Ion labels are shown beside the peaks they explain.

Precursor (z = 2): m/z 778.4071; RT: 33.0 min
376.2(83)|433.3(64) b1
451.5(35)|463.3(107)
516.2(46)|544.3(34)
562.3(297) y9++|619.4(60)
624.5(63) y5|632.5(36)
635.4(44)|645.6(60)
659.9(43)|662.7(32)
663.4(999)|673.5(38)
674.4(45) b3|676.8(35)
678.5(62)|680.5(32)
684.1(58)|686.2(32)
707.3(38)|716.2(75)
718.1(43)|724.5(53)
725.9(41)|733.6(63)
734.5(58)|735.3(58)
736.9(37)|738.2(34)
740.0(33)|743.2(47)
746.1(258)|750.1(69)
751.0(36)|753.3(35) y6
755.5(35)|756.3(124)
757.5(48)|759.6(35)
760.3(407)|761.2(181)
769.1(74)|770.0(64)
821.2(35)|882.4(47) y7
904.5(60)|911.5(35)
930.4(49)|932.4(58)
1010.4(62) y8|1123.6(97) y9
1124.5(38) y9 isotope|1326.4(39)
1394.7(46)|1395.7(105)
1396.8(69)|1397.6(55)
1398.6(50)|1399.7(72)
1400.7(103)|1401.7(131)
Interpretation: [+304.2071]-QLQEEQASYR
ID confidence: 90%
Modifications: a TMTpro tag on the N-terminus
Matched intensity: 14%
Species: Homo sapiens
Order not shown by the fragments: Q6-R10

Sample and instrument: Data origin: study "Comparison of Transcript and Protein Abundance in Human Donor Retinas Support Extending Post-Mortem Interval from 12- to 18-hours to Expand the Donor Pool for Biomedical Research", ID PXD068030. The sample was taken from Homo sapiens. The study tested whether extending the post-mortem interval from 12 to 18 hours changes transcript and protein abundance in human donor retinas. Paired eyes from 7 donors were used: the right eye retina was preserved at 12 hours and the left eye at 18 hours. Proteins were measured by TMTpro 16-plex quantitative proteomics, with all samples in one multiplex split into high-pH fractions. The sample: material: retina (macular punch inferior to fovea); mixed in multiplex: post-mortem interval 12 h and 18 h, 7 donors; fraction: high pH fraction 17% acetonitrile. For digestion, trypsin was used. These are CID spectra acquired on Orbitrap Eclipse. MS2 resolution: low (0.5 m/z tolerance).